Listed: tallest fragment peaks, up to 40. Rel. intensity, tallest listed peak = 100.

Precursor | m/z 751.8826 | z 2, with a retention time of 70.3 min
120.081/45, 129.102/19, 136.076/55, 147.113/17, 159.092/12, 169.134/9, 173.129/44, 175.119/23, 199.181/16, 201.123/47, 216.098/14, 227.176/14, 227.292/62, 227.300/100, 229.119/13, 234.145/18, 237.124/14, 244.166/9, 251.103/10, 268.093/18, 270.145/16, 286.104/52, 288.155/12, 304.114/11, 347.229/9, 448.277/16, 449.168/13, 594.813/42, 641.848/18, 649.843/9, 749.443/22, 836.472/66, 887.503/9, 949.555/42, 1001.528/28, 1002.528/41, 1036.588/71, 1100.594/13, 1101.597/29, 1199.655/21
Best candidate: DSTYSLSSTLTLSK (confidence 99%)
PTMs: none; Molecular formula: C64H107N15O26; Precursor mass error: -0.3 ppm; Cleavages seen: 9 of 13; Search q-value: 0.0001; Measured neutral mass: 1501.751 Da
Fragment ions: 147.113 = y1 | 234.145 = y2 | 347.229 = y3 | 448.277 = y4 | 749.443 = y7 | 836.472 = y8 | 949.555 = y9 | 1036.588 = y10 | 1199.655 = y11 | 304.114 = b3 | 129.102 = y1-H2O | 641.848 = y12-H2O(2+) | 286.104 = b3-H2O | 449.168 = b4-H2O | 270.145 = int(SLS-H2O) | 288.155 = int(SLS) | 136.076 = imm Y

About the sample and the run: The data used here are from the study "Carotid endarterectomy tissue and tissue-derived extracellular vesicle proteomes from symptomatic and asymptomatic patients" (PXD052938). Sample organism: Homo sapiens. The digest was prepared with trypsin. The fragmentation method was HCD, and the measurements were made on Orbitrap Exploris 480.